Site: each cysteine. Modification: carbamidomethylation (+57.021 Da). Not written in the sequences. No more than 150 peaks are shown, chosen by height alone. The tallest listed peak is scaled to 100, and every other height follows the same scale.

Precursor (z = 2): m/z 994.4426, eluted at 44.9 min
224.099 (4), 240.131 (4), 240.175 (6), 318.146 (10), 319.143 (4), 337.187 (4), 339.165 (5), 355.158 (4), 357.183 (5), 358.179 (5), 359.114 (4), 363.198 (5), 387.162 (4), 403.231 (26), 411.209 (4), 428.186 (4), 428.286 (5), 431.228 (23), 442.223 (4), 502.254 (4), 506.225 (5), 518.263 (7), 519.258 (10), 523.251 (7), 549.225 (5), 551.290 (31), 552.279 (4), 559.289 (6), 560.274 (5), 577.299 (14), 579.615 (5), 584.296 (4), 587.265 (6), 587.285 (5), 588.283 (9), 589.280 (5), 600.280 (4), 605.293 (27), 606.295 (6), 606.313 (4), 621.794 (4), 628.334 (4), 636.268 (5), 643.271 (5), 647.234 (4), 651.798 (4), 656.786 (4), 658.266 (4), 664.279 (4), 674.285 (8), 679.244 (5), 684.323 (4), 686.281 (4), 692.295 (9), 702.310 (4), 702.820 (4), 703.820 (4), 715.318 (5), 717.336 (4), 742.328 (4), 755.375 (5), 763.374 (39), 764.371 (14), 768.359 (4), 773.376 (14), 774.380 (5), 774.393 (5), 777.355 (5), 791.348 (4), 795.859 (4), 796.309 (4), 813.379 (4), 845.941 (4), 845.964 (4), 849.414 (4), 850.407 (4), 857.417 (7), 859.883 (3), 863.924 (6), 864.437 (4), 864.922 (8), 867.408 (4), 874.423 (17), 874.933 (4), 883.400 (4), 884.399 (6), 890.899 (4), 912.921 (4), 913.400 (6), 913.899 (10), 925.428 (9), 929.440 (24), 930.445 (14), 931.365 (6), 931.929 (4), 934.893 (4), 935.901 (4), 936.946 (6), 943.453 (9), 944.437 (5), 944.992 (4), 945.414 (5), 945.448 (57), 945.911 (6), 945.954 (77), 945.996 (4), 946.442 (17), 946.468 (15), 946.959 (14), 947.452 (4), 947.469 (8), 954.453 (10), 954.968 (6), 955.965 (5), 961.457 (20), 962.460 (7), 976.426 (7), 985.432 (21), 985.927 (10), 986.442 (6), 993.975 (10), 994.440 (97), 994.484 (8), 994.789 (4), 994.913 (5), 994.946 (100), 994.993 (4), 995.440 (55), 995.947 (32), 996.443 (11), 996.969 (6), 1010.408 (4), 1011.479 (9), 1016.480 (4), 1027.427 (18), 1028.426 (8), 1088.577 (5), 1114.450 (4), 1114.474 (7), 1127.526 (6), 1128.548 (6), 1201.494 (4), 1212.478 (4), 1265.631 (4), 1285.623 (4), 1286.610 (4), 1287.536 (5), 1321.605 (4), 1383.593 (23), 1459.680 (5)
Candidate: YPGLSSPATSPS[Phospho]PDSAAFR (very strong, 98%)
Modified residues: phosphorylation on S12
Precursor error: -0.9 ppm
Intensity explained: 47%
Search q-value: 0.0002
Protein's organism: Homo sapiens
Cleavage: one end was not made by the enzyme
Residues whose order the peaks leave open: P2-G3, P7-A8, P11-S12, P13-D14, S15-R19
Fragment annotation:
551.29 → y5
763.37 → y7
1027.43 → y9
1114.45 → y10
1383.59 → y13
692.30 → y13 2+
912.92 → y18 2+
318.15 → b3
431.23 → b4
518.26 → b5
605.29 → b6
773.38 → b8
874.42 → b9
961.46 → b10
929.44 → y9-H3PO4
1010.41 → y9-NH3
1016.48 → y10-H3PO4
549.23 → y10-NH3 2+
1285.62 → y13-H3PO4
1459.68 → y15-H3PO4
863.92 → y18-H3PO4 2+
587.29 → b6-H2O
684.32 → b7-H2O
755.38 → b8-H2O
943.45 → b10-H2O
1127.53 → b12-H3PO4
403.23 → a4
577.30 → a6
945.45 → precursor-H3PO4 2+
985.43 → precursor-H2O 2+
994.44 → precursor 2+
606.30 → b6 13C
764.37 → y7 13C
774.38 → b8 13C
930.45 → y9-H3PO4 13C
945.95 → precursor-H3PO4 2+ 13C
962.46 → b10 13C
985.93 → precursor-H2O 2+ 13C
1028.43 → y9 13C

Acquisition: This sample is of Homo sapiens origin. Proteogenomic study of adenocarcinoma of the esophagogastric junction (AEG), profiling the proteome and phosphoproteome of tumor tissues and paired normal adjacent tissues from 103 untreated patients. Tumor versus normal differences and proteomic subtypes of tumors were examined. Proteins were proteolysed with trypsin. Measured on autoflex.